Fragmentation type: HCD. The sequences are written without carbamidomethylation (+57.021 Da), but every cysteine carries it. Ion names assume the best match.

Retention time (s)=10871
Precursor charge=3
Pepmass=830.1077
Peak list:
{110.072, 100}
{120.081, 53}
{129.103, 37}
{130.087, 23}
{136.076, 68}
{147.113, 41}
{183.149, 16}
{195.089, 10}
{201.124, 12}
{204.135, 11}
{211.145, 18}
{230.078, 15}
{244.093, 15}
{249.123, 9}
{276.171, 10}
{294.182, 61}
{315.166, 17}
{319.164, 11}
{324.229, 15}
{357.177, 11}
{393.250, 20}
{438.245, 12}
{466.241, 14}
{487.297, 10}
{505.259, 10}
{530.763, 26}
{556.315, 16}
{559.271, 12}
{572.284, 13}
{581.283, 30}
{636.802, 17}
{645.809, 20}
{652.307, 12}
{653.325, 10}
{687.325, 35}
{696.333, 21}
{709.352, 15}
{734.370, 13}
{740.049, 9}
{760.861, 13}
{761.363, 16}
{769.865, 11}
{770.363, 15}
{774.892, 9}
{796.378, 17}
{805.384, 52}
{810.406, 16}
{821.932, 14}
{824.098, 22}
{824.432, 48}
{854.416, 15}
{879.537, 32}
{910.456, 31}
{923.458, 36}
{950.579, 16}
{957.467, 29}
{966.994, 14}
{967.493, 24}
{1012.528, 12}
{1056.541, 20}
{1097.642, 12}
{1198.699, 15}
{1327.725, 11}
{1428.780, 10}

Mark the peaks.
m/z 110.072: imm(H)
m/z 120.081: imm(F)
m/z 129.103: y1-H2O
m/z 130.087: y1-NH3
m/z 136.076: imm(Y)
m/z 147.113: y1
m/z 183.149: PI-CO internal
m/z 195.089: GH internal
m/z 201.124: SI internal
m/z 211.145: PI internal
m/z 249.123: TF internal
m/z 276.171: y2-H2O
m/z 294.182: y2
m/z 324.229: PIL internal
m/z 393.250: y3
m/z 438.245: a5
m/z 466.241: b5
m/z 530.763: b11^2
m/z 556.315: y4
m/z 572.284: b12-H2O^2
m/z 581.283: b12^2
m/z 636.802: b13-H2O^2
m/z 645.809: b13^2
m/z 652.307: b7
m/z 687.325: b14-H2O^2
m/z 696.333: b14^2
m/z 760.861: b15-H2O^2
m/z 761.363: b15-H2O^2 isotope
m/z 769.865: b15^2
m/z 770.363: b15^2 isotope
m/z 796.378: b16-H2O^2
m/z 805.384: b16^2
m/z 824.098: precursor-H2O^3
m/z 824.432: precursor-NH3^3
m/z 879.537: y7
m/z 910.456: b18^2
m/z 923.458: b10
m/z 950.579: y8
m/z 966.994: b19^2
m/z 967.493: b19^2 isotope
m/z 1097.642: y9
m/z 1198.699: y10
m/z 1327.725: y11
m/z 1428.780: y12

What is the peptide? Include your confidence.
TGLGHDASIAHTETFAPILYVFK [highly likely]

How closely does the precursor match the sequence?
Calc. m/z 830.1005, error +8.6 ppm.

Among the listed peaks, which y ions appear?
y1, y2, y3, y4, y7, y8, y9, y10, y11 and y12.

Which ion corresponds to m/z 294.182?
At m/z 294.182 the ion is y2, which denotes the last 2 residues (FK), charge 1+.